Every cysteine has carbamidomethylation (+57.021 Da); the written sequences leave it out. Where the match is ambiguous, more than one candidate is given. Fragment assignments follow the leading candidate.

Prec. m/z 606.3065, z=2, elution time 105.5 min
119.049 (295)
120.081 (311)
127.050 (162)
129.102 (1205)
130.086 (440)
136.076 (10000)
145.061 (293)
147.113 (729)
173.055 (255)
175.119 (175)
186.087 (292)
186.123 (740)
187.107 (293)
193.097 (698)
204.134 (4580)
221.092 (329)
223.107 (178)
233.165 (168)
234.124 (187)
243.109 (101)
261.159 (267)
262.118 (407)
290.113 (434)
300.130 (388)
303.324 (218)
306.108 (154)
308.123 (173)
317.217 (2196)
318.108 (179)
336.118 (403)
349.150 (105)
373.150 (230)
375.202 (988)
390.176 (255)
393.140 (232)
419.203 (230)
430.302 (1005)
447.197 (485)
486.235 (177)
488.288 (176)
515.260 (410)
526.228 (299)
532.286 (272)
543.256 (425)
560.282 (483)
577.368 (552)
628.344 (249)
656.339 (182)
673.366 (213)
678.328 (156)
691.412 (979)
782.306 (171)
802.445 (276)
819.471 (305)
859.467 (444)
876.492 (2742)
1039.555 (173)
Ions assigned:
mz,ion
147.113,y1
204.134,y2
317.217,y3
430.302,y4
577.368,y5
691.412,y6
819.471,y7
876.492,y8
1039.555,y9
173.055,b2
336.118,b3
393.140,b4
782.306,b7
129.102,y1-H2O
130.086,y1-NH3
186.123,y2-H2O
187.107,y2-NH3
802.445,y7-NH3
859.467,y8-NH3
318.108,b3-H2O
145.061,a2
308.123,a3
186.087,internal GQ
193.097,internal GY-CO
221.092,internal GY
233.165,internal FL-CO
234.124,internal NF-CO
243.109,internal QN
261.159,internal FL
262.118,internal NF
300.130,internal GQN
349.150,internal YGQ
375.202,internal NFL
390.176,internal QNF
447.197,internal GQNF
488.288,internal NFLI
120.081,immonium F
136.076,immonium Y
Plausible peptides:
1. DGYGQNFLIGK (confident, 99%)
Modifications: none
Elemental formula: C55H82N14O17
Monoisotopic mass: 1210.5982 Da
Precursor mass error: +0.2 ppm
Intensity explained: 87%
Bond coverage: 9 of 10
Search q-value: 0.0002
Neutral mass: 1210.598 Da
Residues whose order the peaks leave open: D1-G2

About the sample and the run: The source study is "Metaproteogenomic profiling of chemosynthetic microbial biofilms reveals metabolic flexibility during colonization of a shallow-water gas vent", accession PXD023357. Experimental condition: organism: microbial mat metagenome (Epsilon- and Gammaproteobacteria); material: filamentous microbial biofilm; setting: shallow-water marine gas vent, about 3 m depth; extract: total protein, Laemmli buffer and urea, in-gel trypsin digest; method: label-free nanoLC-MS/MS, C18, Q Exactive HF, data-dependent acquisition. The protease used was trypsin.